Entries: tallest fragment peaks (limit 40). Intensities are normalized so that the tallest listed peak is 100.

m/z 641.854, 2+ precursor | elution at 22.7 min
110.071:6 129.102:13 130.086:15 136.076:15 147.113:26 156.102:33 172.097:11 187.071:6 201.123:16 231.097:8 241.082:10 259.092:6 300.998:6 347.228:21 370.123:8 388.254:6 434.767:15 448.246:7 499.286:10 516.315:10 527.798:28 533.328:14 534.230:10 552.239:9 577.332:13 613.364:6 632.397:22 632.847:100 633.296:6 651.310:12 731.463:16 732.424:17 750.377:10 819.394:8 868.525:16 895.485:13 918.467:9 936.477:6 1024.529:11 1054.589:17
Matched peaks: {"147.113": "y(1) +K", "347.228": "y(2) +K[Lactyl]", "533.328": "y(4) +SV", "632.397": "y(5) +V", "731.463": "y(6) +V", "868.525": "y(7) +H", "434.767": "y(7)^2+", "499.286": "y(8)^2+ +E", "1054.589": "y(9) +G", "527.798": "y(9)^2+", "577.332": "y(10)^2+ +V", "552.239": "b(5)", "651.310": "b(6) +V", "750.377": "b(7) +V", "936.477": "b(9) +SV", "129.102": "y(1)-H2O", "130.086": "y(1)-NH3", "534.230": "b(5)-H2O", "633.296": "b(6)-H2O", "819.394": "b(8)-H2O", "918.467": "b(9)-H2O", "201.123": "a(2)", "632.847": "p-H2O^2+", "187.071": "internal-GE", "110.071": "imm. H"}
Sequence: EVGEHVVSVK[Lactyl]K (90%)
PTMs: lactylation on K10 | Elemental formula: C56H95N15O19 | Calculated mass: 1281.6929 Da | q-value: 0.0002

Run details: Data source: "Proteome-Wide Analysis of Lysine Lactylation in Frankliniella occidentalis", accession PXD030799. Organism: Frankliniella sp. BIOUG14947-G11. Sample conditions: material: whole insect; extract: anti-lactyllysine immunoaffinity enrichment. Protein cleavage by trypsin. Instrument: Q Exactive HF, HCD.